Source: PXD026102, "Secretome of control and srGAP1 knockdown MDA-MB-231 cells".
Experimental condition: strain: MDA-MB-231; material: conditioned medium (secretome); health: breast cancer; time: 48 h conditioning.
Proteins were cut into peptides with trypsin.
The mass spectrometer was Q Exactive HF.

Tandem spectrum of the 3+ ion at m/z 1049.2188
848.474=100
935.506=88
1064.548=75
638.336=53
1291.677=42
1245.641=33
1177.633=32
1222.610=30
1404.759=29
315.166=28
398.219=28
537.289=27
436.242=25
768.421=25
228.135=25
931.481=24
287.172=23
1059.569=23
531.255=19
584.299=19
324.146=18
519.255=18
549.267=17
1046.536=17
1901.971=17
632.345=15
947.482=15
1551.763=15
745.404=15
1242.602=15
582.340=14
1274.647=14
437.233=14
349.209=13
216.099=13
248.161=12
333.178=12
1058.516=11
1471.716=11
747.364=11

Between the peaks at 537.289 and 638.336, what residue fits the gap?
Gap 101.047: threonine (T), residue mass 101.048.

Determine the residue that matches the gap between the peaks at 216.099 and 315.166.
Delta = 99.067; match: valine (V) (residue mass 99.068).

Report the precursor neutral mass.
Applying (m/z − 1.00728) × 3 yields 3144.635 Da.

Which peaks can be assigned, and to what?
y2 +TK = 248.161; y3 +T = 349.209; y4 +S = 436.242; y5 +T = 537.289; y6 +T = 638.336; y8 +PI = 848.474; y9 +S = 935.506; y10 +E = 1064.548; y11 +L = 1177.633; y12 +N = 1291.677; y13 +L = 1404.759; b3 +GSA = 216.099; b4 +V = 315.166; b6 +YA = 549.267; b10 = 1059.569; b11 +W = 1245.641; y10-H2O = 1046.536; y12-NH3 = 1274.647; b6-H2O = 531.255; a4 = 287.172; LN internal = 228.135; HW internal = 324.146; FLH internal = 398.219; LHW internal = 437.233; FLHW internal = 584.299

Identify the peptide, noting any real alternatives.
GSAVYAIFLHWPENGVLNLESPITTSTTK, 99%

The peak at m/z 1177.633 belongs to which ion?
The m/z 1177.633 peak is y11, meaning the last 11 residues (LESPITTSTTK), charge 1+.

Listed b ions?
b3, b4, b6, b10 and b11.

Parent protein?
Tissue alpha-L-fucosidase (FUCA1, P04066), residues 392 to 420.